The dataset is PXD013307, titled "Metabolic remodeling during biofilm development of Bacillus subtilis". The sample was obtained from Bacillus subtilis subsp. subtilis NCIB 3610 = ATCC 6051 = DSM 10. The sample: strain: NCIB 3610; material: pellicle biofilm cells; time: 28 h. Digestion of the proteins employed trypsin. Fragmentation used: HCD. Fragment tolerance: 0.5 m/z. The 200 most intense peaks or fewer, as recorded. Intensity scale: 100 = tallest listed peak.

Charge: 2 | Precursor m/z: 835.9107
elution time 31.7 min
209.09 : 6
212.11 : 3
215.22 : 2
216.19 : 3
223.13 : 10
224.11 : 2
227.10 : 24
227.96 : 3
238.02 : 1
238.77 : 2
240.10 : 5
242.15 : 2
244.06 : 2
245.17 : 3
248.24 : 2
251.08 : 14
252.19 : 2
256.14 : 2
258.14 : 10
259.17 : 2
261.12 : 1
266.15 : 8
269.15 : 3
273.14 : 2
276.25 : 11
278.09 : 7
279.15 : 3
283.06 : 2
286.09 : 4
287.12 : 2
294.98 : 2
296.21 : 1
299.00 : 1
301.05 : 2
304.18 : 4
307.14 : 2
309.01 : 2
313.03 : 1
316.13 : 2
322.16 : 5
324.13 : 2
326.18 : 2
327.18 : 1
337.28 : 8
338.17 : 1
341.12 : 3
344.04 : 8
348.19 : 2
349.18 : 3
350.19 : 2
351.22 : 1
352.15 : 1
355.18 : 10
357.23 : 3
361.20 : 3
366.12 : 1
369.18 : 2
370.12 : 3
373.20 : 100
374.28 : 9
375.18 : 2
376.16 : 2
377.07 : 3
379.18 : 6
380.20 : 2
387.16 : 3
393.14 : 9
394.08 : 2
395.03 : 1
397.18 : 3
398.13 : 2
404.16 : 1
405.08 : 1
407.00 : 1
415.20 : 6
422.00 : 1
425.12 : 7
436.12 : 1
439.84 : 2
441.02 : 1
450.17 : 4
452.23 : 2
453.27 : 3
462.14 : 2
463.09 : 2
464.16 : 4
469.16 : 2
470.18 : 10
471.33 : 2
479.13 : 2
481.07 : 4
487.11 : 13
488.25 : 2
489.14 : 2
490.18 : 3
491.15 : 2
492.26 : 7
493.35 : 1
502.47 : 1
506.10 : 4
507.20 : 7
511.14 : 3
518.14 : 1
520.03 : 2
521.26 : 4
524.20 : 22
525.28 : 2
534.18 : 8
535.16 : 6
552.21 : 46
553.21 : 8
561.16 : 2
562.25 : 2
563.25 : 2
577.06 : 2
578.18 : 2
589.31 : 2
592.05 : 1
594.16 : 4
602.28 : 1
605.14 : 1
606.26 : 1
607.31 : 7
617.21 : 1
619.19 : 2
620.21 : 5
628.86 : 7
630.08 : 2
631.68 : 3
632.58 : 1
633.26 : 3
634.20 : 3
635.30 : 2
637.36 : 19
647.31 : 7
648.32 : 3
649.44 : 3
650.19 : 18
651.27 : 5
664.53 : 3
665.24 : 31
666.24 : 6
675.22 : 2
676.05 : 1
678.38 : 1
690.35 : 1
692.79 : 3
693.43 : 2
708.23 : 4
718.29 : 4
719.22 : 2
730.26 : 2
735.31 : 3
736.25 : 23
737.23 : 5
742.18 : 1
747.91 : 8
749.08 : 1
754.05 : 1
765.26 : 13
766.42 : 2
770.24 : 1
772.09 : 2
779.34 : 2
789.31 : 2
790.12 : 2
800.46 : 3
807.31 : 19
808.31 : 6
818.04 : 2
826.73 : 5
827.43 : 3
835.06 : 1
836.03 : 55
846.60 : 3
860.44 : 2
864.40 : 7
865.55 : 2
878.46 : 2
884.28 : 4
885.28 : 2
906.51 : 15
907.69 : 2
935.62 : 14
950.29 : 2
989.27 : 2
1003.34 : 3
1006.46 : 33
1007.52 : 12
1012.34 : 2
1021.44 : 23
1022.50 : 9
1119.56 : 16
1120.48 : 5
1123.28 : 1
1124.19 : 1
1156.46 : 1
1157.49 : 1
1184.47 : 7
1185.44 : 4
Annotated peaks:
276.25  y2 +EK
373.20  y3 +P
487.11  y4 +N
650.19  y5 +Y
765.26  y6 +D
864.40  y7 +V
1006.46  y9 +AA
1119.56  y10 +I
344.04  b4
415.20  b5 +A
552.21  b6 +H
665.24  b7 +I
736.25  b8 +A
807.31  b9 +A
906.51  b10 +V
1021.44  b11 +D
1184.47  b12 +Y
258.14  y2-H2O
355.18  y3-H2O
469.16  y4-H2O
470.18  y4-NH3
633.26  y5-NH3
269.15  b3-H2O
326.18  b4-H2O
397.18  b5-H2O
534.18  b6-H2O
647.31  b7-H2O
718.29  b8-H2O
789.31  b9-H2O
387.16  a5
524.20  a6
637.36  a7
374.28  y3 iso1
471.33  y4-NH3 iso1
488.25  y4 iso1
553.21  b6 iso1
651.27  y5 iso1
666.24  b7 iso1
737.23  b8 iso1
766.42  y6 iso1
808.31  b9 iso1
865.55  y7 iso1
907.69  b10 iso1
1007.52  y9 iso1
1022.50  b11 iso1
1120.48  y10 iso1
1185.44  b12 iso1
Call: ASQGAHIAAVDYNPEK (secure, 99%)
Precursor error: +0.5 ppm; Intensity explained: 53%; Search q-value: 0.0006; Species: Bacillus subtilis; Observed mass: 1669.807 Da; Cleavage: one end was not made by the enzyme